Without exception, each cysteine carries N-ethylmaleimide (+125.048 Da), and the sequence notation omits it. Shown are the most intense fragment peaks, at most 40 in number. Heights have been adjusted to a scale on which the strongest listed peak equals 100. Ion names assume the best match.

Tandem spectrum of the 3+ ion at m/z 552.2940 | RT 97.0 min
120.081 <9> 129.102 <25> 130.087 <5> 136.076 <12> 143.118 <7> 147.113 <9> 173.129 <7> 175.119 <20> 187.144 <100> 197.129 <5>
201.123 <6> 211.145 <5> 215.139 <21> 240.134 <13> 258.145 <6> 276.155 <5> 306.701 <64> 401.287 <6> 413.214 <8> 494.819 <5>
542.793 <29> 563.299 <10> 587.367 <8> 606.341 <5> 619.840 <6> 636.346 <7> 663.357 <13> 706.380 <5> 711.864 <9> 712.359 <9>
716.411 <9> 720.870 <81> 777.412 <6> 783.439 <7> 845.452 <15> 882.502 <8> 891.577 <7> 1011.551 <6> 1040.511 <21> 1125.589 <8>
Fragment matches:
147.113	y1 +K
276.155	y2 +Q(+0.98)
413.214	y3 +H
783.439	y6 +EKL
882.502	y7 +V
1011.551	y8 +E
1125.589	y9 +N
563.299	y9++
619.840	y10++ +L
663.357	y11++ +S
720.870	y12++ +D
777.412	y13++ +I
215.139	b2 +TI
129.102	y1-H2O
130.087	y1-NH3
258.145	y2-H2O
711.864	y12-H2O++
712.359	y12-NH3++
197.129	b2-H2O
187.144	a2
173.129	internal SL-CO
201.123	internal SL
Rank 1: TIDSLNEVEKLHQ(+0.98)K, probability 99%
PTMs: deamidation on Q13
Chemical formula: C71H119N19O26
Theoretical neutral mass: 1653.8574 Da
Intensity explained: 59%
Bond coverage: 11 of 13
Protein match: 26S proteasome non-ATPase regulatory subunit 1 (Rpn2, Q9V3P6)
Organism: Drosophila melanogaster
Order not shown by the fragments: E9-L11

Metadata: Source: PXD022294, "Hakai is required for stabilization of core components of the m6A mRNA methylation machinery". The sample material stems from Drosophila melanogaster. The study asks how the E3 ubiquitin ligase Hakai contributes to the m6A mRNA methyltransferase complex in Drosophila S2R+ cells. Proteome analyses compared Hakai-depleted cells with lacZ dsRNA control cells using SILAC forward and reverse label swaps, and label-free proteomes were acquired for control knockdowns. Experimental condition: strain: S2R+; material: cells; genotype: control knockdown (lacZ dsRNA). The peptides come from proteins digested with trypsin. The spectra come from Q Exactive Plus, and fragmentation was by HCD.